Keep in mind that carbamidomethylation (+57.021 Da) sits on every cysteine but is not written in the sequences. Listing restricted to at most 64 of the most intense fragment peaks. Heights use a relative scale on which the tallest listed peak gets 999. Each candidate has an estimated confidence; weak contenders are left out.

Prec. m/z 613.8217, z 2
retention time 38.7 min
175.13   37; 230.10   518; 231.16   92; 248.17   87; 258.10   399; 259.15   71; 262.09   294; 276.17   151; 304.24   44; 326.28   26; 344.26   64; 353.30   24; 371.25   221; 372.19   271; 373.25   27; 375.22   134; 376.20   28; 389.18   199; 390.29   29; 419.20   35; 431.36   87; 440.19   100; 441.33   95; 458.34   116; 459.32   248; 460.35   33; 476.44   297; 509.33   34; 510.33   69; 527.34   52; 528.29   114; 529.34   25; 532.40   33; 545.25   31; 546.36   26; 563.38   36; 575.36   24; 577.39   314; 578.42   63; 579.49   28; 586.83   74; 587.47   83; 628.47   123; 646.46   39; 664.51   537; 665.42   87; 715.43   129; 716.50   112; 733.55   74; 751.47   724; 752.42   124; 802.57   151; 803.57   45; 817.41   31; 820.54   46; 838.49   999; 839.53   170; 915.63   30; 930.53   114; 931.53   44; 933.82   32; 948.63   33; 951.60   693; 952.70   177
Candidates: {"QFLSSSTTISR": "99%"}
Chemical formula: C52H87N15O19
Monoisotopic mass: 1225.6303 Da
Error: -1.2 ppm
Backbone bonds with an ion: 8 of 10
Observed mass: 1225.629 Da
Order not shown by the fragments: Q1-F2
Ion assignments: 838.49 = y8, 751.47 = y7, 951.60 = y9, 664.51 = y6, 258.10 = b2-H2O, 577.39 = y5, 476.44 = y4 or b4, 262.09 = y2, 372.19 = b3-NH3, 459.32 = b4-NH3 or y4-NH3, 371.25 = b3-H2O, 389.18 = b3, 952.70 = y9 iso1, 839.53 = y8 iso1, 276.17 = b2, 375.22 = y3, 752.42 = y7 iso1, 458.34 = b4-H2O or y4-H2O, 248.17 = a2, 665.42 = y6 iso1, 578.42 = y5 iso1, 820.54 = y8-H2O, 646.46 = y6-H2O, 175.13 = y1, 563.38 = b5, 948.63 = b9-NH3, 545.25 = b5-H2O, 390.29 = b3 iso1, 376.20 = y3 iso1, 373.25 = b3-NH3 iso1

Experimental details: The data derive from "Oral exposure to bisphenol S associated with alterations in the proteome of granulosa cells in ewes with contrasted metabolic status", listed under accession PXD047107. The sample was taken from Ovis aries. The sample: strain: Ile-de-France; material: granulosa cells from preovulatory follicles; fraction: gel band 3. The protease used was trypsin. The data come from LTQ Orbitrap Velos. The fragment scans are low resolution (about ±0.5 m/z).